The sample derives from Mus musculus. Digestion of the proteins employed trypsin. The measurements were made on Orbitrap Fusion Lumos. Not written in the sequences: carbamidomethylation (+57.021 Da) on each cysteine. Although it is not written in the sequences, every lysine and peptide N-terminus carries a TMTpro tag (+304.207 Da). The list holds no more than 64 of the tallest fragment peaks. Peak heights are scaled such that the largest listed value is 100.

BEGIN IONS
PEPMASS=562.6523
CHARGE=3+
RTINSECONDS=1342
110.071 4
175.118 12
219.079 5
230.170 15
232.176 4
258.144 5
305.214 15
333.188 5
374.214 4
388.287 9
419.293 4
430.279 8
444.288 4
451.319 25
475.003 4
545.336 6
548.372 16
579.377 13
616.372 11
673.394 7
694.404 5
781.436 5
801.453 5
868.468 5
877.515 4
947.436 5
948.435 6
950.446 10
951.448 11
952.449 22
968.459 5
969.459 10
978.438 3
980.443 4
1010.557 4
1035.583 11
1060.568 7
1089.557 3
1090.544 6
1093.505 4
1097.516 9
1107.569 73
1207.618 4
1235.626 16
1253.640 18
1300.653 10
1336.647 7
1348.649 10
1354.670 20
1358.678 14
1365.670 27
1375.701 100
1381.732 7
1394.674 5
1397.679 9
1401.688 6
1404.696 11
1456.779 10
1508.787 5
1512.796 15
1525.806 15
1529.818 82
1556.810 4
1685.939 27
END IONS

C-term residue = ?
It is lysine (K).

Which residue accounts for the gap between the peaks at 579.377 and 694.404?
Gap of 115.027 observed, consistent with residue mass 115.027 for aspartate (D).

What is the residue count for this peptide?
Number of residues: 10.

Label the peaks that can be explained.
* 451.32 = y1 +K
* 579.38 = y2 +Q
* 694.40 = y3 +D
* 781.44 = y4 +S
* 868.47 = y5 +S
* 1107.57 = b8
* 1235.63 = b9 +Q
* 1207.62 = y9-H2O
* 545.34 = b2-NH3
* 616.37 = b3-NH3
* 673.39 = b4-NH3
* 801.45 = b5-NH3
* 1089.56 = b8-H2O
* 1090.54 = b8-NH3
* 1685.94 = prec
* 305.21 = whole tag

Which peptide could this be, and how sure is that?
RTAGQSSDQK
Reliability: very high, 99%
Also possible: nothing close

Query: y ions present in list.
y1, y2, y3, y4 and y5.